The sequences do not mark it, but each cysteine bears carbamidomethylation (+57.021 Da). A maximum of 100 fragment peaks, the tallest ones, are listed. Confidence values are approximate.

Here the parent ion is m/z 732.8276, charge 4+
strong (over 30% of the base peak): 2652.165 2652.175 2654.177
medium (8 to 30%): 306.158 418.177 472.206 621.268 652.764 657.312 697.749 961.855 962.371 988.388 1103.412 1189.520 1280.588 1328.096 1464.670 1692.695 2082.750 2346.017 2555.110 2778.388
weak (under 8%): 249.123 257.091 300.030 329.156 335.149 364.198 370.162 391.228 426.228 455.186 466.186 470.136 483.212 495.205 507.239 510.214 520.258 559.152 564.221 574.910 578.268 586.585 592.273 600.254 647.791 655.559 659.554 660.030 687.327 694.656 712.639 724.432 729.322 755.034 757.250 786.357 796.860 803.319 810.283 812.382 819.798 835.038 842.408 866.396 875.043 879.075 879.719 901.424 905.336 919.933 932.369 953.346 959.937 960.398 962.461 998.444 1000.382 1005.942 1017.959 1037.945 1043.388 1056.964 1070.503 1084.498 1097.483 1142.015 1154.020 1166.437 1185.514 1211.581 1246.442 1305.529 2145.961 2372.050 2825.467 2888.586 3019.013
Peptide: FEPGQSHAGVVQYSHN[+0.9840]QM[+15.9949]QEHVDMR
Conf.: 80%
Not ruled out: FEPGQSHAGVVQYSHNQM[+15.9949]Q[+0.9840]EHVDMR, 5%
The peaks do not settle the modification site.
Organism: Mus musculus
Marked peaks for the leading candidate: 306.158 [y2], 520.258 [y4], 657.312 [y5], 329.156 [y5 2+], 786.357 [y6], 1189.520 [y9], 652.764 [y10 2+], 510.214 [y12 3+], 1037.945 [y17 2+], 2145.961 [y18], 1142.015 [y19 2+], 1185.514 [y20 2+], 2555.110 [y22], 2652.165 [y23], 875.043 [b23 3+], 249.123 [a2], 578.268 [internal PGQSHA]

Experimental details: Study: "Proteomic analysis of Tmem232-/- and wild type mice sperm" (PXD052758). The sample comes from Mus musculus. Conditions of this sample: material: sperm from caudal epididymis; time: 8 weeks old; multiplexed genotypes: Tmem232 knockout and wild type. The digest was prepared with trypsin. The experiment used timsTOF Pro as its mass spectrometer. The peak lists were processed by MaxQuant, which moves fragments of known charge to their 1+ m/z.